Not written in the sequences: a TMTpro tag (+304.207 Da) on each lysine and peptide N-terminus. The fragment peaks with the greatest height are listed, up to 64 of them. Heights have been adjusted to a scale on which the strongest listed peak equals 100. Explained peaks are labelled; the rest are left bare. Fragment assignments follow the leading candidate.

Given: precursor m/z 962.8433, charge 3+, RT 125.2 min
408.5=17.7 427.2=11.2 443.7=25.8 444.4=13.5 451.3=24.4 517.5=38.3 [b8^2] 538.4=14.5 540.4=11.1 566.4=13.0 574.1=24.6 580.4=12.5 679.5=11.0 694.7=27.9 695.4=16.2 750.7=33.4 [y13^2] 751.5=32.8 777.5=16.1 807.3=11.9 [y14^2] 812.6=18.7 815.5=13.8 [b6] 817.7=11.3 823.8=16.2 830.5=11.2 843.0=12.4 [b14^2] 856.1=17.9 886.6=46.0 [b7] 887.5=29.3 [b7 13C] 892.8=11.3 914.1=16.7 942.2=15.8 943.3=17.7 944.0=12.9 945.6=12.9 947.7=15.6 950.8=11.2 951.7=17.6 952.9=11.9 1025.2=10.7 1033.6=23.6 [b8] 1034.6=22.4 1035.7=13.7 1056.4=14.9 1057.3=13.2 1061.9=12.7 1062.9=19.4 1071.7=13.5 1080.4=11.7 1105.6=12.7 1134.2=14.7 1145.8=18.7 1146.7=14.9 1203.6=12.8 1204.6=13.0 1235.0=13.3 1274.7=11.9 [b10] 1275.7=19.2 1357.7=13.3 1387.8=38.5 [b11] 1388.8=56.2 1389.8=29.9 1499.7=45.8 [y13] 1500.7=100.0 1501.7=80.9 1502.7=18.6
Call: LGPDGAAFLQIPAEEIPAYMSVHR [0.90]
Chemical formula: C125[13C]7H205N31[15N]2O37S
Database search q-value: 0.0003
From protein: TRPM8 channel-associated factor 1 (TCAF1, Q9Y4C2)
Taxon: Homo sapiens
Order taken from the database: L1-A6, L9-Q10, P12-E14, E15-R24

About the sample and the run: Derived from Homo sapiens. The proteins were cleaved with trypsin. The spectra come from Orbitrap Fusion Lumos, and fragmentation was by CID. Fragment m/z values are accurate only to about 0.5.